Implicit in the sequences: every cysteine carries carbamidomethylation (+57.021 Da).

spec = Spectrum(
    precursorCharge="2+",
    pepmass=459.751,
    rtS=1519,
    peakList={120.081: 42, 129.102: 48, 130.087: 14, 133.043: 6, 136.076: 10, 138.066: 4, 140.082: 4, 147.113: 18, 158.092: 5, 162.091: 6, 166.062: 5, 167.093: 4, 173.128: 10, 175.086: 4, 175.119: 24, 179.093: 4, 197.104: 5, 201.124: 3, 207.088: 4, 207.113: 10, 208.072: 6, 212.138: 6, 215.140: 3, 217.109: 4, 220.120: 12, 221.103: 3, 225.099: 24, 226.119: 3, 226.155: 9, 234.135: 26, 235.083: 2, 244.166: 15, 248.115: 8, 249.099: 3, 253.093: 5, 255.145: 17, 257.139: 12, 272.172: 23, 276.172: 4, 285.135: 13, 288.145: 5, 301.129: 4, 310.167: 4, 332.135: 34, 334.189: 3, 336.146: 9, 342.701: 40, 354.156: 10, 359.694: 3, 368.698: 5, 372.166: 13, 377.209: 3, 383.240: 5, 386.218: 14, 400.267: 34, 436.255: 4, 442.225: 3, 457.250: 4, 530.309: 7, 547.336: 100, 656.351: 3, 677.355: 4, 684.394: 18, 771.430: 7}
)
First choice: FSHFKPR
Confidence in the match: firm, 99%
Modified residues: none | Formula: C44H63N13O9 | Theoretical neutral mass: 917.4872 Da | Explained intensity: 58% | Source protein: Flagellar synthesis regulator FleN, putative (TDE_1397, Q73MV9) | Taxon: Treponema denticola | Stretches of unproven order: none
Annotated peaks: 547.336 y4, 120.081 immonium F, 342.701 y5++, 400.267 y3, 225.099 internal SH, 175.119 y1, 272.172 y2, 684.394 y5, 255.145 y2-NH3, 386.218 y6++, 372.166 b3, 285.135 internal HF, 257.139 internal HF-CO, 354.156 b3-H2O, 207.113 a2, 226.155 internal KP, 771.430 y6, 530.309 y4-NH3, 158.092 y1-NH3, 197.104 internal SH-CO, 383.240 y3-NH3, 207.088 internal SH-H2O, 276.172 internal FK, 377.209 y6-H2O++, 334.189 y5-NH3++

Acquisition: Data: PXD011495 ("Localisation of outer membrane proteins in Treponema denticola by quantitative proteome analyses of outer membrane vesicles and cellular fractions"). organism=Treponema denticola ATCC 35405. Recorded for this sample: strain: ATCC 35405. Proteins were proteolysed with trypsin. Spectra were recorded on Q Exactive using HCD fragmentation.